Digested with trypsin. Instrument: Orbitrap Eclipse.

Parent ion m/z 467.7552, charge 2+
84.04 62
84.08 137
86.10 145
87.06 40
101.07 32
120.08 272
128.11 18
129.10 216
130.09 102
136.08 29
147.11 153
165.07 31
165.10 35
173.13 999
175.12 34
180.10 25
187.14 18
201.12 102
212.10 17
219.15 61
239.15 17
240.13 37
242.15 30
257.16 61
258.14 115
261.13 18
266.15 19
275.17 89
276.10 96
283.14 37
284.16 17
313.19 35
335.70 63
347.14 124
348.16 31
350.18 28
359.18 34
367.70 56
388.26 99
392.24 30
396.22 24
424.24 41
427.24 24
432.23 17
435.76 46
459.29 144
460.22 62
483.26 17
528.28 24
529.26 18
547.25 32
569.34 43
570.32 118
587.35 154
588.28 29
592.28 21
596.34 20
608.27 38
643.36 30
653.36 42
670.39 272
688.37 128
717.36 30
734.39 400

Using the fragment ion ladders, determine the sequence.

Precursor at m/z 467.7552 and 2+, hence neutral mass 933.496 Da.

y-ion series, C-terminus onward, starting at 19.018 (water plus a proton):
y1 147.11: +128.09 = K
y2 275.17: +128.06 = Q
y3 388.26: +113.09 = L/I
y4 459.29: +71.03 = A
y5 587.35: +128.06 = Q
y6 734.39: +147.04 = M(+15.99)
How far from the last y ion to MH+? 200.11 = a gap that may be L/I + S, or T + V (this step gives no order)

From the N-terminus, the b series, with one proton (1.007) as its origin:
b2 201.12: +200.11 = a gap that may be L/I + S, or T + V (this step gives no order)
b3 348.16: +147.04 = M(+15.99)
b5 547.25: +199.09 = a gap that may be A + Q (this step gives no order)
What is left from the last b ion to MH+ less water: 369.24 = residues left unassigned

From these steps alone: <gap 200.11>M(ox)QALQK. Mass does not tell L from I, so L stands for either.

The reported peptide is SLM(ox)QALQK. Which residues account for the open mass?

200.11 Da is SL, whose residues add up to 200.116.
The peptide's calculated mass is 933.495 Da.

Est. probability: 99%
Annotated peaks: imm Q-NH3 (84.04), imm K-NH3 (84.08), imm L/I (86.10), imm Q (101.07), y1-H2O (129.10), y1-NH3 (130.09), y1 (147.11), a2 (173.13), b2 (201.12), internal LQ (242.15), y2-H2O (257.16), y2-NH3 (258.14), internal LM(ox) (261.13), y2 (275.17), internal M(ox)Q (276.10), b3-CH4SO (284.16), internal QAL (313.19), y6-CH4SO²⁺ (335.70), internal M(ox)QA (347.14), b3 (348.16), y6-NH3²⁺ (359.18), y6²⁺ (367.70), y3 (388.26), y7-CH4SO²⁺ (392.24), y7²⁺ (424.24), precursor-CH4SO²⁺ (435.76), y4 (459.29), internal LM(ox)QA (460.22), b5-CH4SO (483.26), b5 (547.25), y5-NH3 (570.32), y5 (587.35), b6-CH4SO (596.34), y6-CH4SO (670.39), y6-NH3 (717.36), y6 (734.39)